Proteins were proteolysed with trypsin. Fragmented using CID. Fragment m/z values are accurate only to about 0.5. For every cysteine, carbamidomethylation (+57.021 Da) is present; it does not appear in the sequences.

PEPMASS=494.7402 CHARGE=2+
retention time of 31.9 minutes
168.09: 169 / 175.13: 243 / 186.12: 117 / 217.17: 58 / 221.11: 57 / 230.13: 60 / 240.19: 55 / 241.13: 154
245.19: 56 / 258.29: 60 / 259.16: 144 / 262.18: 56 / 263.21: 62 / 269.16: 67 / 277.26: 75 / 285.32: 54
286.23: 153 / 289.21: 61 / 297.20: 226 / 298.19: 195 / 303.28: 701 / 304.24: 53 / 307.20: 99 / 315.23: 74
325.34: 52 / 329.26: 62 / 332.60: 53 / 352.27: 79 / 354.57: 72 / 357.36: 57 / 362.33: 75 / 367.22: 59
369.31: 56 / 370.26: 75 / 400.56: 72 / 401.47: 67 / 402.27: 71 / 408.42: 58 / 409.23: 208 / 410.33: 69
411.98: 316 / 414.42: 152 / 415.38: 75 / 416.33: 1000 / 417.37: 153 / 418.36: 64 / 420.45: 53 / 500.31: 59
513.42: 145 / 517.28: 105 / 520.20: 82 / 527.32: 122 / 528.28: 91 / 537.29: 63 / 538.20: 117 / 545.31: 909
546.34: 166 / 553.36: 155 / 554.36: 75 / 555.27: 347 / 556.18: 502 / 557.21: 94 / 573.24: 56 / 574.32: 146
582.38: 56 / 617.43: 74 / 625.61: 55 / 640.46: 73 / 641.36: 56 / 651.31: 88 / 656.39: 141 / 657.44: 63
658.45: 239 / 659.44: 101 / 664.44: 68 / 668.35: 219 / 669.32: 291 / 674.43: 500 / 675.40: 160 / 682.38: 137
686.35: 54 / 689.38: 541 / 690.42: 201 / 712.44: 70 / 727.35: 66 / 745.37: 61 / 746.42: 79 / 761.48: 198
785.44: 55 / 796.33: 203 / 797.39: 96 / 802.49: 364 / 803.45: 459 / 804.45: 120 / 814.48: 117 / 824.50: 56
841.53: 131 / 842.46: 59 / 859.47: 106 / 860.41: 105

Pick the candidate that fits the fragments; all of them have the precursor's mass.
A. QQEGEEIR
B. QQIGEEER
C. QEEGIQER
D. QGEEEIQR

D

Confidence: 99%
Annotation:
y1 175.13
y2 303.28
y3 416.33
y4 545.31
y5 674.43
y6 803.45
b2 186.12
b3 315.23
b5 573.24
b6 686.35
b7 814.48
y2-NH3 286.23
y4-H2O 527.32
y5-H2O 656.39
y6-H2O 785.44
b2-H2O 168.09
b3-H2O 297.20
b5-H2O 555.27
b6-H2O 668.35
b6-NH3 669.32
b7-H2O 796.33
y3 13C 417.37
y4 13C 546.34
y5 13C 675.40
y6 13C 804.45